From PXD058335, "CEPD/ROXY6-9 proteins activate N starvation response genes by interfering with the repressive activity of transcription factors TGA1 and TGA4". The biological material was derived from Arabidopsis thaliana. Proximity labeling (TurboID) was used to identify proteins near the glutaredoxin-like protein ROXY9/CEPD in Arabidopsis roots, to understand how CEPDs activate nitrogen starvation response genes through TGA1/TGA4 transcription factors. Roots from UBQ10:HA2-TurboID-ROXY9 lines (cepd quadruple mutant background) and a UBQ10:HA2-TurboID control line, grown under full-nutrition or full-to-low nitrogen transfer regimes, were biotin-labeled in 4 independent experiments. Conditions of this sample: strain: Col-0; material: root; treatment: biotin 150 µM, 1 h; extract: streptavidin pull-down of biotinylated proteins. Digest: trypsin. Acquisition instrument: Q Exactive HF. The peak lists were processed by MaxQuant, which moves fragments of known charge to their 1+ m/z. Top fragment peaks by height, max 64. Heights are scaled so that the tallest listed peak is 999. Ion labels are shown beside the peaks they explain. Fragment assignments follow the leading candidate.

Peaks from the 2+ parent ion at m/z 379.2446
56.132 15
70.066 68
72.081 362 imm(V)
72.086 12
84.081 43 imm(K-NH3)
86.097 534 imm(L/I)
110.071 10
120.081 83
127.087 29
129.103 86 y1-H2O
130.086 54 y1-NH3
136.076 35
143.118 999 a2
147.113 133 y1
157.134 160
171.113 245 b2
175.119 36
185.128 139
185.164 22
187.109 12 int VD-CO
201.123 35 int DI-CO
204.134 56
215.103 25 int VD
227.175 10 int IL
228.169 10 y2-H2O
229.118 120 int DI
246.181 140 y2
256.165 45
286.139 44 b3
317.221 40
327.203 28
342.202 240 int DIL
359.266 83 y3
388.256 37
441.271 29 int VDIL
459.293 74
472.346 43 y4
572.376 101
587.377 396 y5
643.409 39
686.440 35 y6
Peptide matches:
* AVDILVK [near certain, 99%]
Modified residues: none | Chemical formula: C35H64N8O10 | Error: +0.1 ppm | Bonds covered: 6 of 6 | Stretches of unproven order: none